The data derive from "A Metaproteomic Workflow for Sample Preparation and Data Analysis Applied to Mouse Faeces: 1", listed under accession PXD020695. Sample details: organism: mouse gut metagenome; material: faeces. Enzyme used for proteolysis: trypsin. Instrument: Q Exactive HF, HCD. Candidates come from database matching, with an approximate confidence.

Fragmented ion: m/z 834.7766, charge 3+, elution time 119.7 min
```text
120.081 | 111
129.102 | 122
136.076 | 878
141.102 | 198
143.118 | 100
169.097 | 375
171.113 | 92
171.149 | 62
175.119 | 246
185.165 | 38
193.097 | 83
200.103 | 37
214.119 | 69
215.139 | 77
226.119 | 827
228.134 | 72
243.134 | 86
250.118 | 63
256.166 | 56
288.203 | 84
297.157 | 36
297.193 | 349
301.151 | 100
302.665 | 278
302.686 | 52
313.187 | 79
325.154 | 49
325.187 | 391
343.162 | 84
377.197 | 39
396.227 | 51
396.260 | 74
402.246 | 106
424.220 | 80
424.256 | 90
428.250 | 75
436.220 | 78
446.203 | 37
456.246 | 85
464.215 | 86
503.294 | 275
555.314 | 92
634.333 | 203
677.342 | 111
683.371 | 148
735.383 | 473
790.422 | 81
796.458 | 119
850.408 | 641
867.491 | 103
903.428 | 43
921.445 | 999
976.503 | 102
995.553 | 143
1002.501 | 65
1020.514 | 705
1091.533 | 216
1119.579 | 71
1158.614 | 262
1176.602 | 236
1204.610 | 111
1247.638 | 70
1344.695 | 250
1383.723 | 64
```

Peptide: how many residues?
The peptide is 25 residues long.

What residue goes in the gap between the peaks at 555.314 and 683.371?
Here the gap is 128.057, a match for glutamine (Q) with its residue mass of 128.059.

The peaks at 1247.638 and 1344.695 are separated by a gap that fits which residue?
It works out to 97.057, which fits proline (P) (residue mass 97.053).

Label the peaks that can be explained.
y1 +R = 175.119; y2 +L = 288.203; y3 +N = 402.246; y4 +T = 503.294; y5 +M = 634.333; y6 +T = 735.383; y7 +D = 850.408; y8 +A = 921.445; y9 +V = 1020.514; y10 +V = 1119.579; y11 +G = 1176.602; y12 +A = 1247.638; y13 +P = 1344.695; b2 +LE = 243.134; b5 +GGV = 456.246; b6 +V = 555.314; b7 +Q = 683.371; b8 +I = 796.458; b9 +A = 867.491; b11 +AG = 995.553; b12 +Y = 1158.614; b15 +PAG = 1383.723; y8-18 = 903.428; y9-18 = 1002.501; a2 = 215.139; a5 = 428.250; internal-PA-28 = 141.102; internal-VA-28 = 143.118; internal-PA = 169.097; internal-VA = 171.113; internal-AAG = 200.103; internal-GGV = 214.119; internal-PAG = 226.119; internal-VQ = 228.134; internal-GVV = 256.166; internal-QIA = 313.187; internal-PAGV = 325.187; internal-EGGV = 343.162; internal-PAGVV = 424.256; immonium Y = 136.076

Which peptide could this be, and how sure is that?
1) LEGGVVQIAAGYPAGVVADTMTNLR 99%
Likely interfering peptide: VSNYIDWINSVMAR/2 at m/z 834.42, with b3 = 301.151; y3 = 377.197; b4 = 464.215; y6 = 677.342; y7 = 790.422; y8 = 976.503; y9 = 1091.533; y10 = 1204.610